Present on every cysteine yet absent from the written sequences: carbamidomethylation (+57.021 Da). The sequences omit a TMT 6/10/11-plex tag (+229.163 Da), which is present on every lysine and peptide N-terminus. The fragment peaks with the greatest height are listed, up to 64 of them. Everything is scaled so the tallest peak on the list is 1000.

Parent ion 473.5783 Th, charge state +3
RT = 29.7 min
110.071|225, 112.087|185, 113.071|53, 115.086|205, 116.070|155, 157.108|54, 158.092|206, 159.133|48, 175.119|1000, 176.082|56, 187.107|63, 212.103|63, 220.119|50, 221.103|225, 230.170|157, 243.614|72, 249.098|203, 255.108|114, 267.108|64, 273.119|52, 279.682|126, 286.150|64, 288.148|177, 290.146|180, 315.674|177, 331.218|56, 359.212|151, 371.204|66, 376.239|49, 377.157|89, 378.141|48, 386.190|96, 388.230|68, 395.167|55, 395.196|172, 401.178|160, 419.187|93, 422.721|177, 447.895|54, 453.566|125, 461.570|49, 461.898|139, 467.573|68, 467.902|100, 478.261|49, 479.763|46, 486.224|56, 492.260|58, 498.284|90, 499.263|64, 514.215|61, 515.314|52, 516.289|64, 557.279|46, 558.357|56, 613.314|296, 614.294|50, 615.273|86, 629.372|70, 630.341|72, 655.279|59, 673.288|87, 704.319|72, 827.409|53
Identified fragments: 175.119 -> y1+ | 290.146 -> y2+ | 419.187 -> y3+ | 288.148 -> y4++ | 395.196 -> y6++ | 359.212 -> b1+ | 515.314 -> b2+ | 630.341 -> b3+ | 315.674 -> b3++ | 422.721 -> b5++ | 157.108 -> y1-H2O+ | 158.092 -> y1-NH3+ | 273.119 -> y2-NH3+ | 401.178 -> y3-H2O+ | 557.279 -> y4-H2O+ | 673.288 -> y5-NH3+ | 386.190 -> y6-H2O++ | 498.284 -> b2-NH3+ | 613.314 -> b3-NH3+ | 827.409 -> b5-NH3+ | 492.260 -> b6-NH3++ | 614.294 -> b8-NH3++ | 331.218 -> a1+ | 467.573 -> precursor-H2O+++ | 467.902 -> precursor-NH3+++ | 286.150 -> int(RE) | 371.204 -> int(RDV) | 112.087 -> immonium R-NH3 | 230.170 -> intact tag
Top hit: ERDVDREDR
How sure: 99%
Formula: C53[13C]4H96N19[15N]O22
Calculated monoisotopic mass: 1417.7113 Da
Precursor error: +1.3 ppm
Explained intensity: 58%
Bonds covered: 7 of 8
From protein: Eukaryotic translation initiation factor 3 subunit A (EIF3A, Q14152)
Location: 1230-1238
Organism: Homo sapiens
Order not fixed by the main ion series: V4-D5

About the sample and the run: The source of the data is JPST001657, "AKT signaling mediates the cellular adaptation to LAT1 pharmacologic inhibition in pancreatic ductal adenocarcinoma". The specimen is from Homo sapiens. Conditions of this sample: strain: MIA PaCa-2; material: cells. Digestion enzyme: trypsin. Data were collected on Q Exactive.